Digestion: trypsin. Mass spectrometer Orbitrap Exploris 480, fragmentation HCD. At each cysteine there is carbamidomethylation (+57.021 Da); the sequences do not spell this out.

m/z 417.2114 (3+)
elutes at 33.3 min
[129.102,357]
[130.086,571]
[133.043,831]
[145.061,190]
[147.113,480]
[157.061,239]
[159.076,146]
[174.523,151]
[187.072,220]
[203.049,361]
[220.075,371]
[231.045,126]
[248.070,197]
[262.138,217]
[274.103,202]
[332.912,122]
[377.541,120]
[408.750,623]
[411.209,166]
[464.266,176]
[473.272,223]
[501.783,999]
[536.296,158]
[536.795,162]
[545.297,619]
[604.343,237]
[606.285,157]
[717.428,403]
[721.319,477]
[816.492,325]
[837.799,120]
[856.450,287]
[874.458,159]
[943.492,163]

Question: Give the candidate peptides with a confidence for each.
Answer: CSGEVLRVSDK [99%]

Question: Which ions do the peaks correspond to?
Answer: 129.102 y1-H2O, 130.086 y1-NH3, 133.043 a1, 145.061 int. SG, 147.113 y1, 159.076 int. GE-CO, 187.072 int. GE, 220.075 a2, 248.070 b2, 262.138 y2, 274.103 int. SGE, 408.750 y7^2+, 411.209 precursor-H2O^3+, 464.266 y8-H2O^2+, 473.272 y8^2+, 501.783 y9^2+, 536.296 y10-H2O^2+, 536.795 y10-H2O^2+ M+1, 545.297 y10^2+, 604.343 y5, 717.428 y6, 816.492 y7

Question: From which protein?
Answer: Actin-binding LIM protein 3 (LOC113506149, A0A7E5WVD9), residues 18 to 28.